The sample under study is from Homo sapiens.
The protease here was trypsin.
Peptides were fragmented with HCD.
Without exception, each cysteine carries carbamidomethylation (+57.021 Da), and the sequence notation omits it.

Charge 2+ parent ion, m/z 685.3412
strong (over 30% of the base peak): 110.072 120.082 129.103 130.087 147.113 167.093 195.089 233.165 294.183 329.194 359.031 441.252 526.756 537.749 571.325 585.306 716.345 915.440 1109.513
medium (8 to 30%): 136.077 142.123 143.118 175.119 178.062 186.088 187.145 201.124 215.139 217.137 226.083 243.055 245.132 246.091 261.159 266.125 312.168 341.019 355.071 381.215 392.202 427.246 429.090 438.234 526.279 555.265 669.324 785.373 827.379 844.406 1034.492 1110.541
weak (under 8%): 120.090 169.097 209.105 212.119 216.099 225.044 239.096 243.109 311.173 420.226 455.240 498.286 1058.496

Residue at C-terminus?
Residue: lysine (K).

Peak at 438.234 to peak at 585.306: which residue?
Peak-to-peak difference 147.072; matches phenylalanine (F), residue mass 147.068.

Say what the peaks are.
147.113: y1, 294.183: y2, 381.215: y3, 438.234: y4, 585.306: y5, 716.345: y6, 844.406: y7, 915.440: y8, 526.756: y9²⁺, 1109.513: y10, 555.265: y10²⁺, 261.159: b2, 455.240: b4, 526.279: b5, 785.373: b7, 129.103: y1-H2O, 130.087: y1-NH3, 420.226: y4-H2O, 827.379: y7-NH3, 1034.492: y9-H2O, 1058.496: b10-H2O, 233.165: a2, 427.246: a4, 498.286: a5, 167.093: internal GH-CO, 195.089: internal GH, 209.105: internal HA, 266.125: internal GHA, 110.072: imm H, 120.082: imm F

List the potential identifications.
FLGHAQMFGSFK (0.99)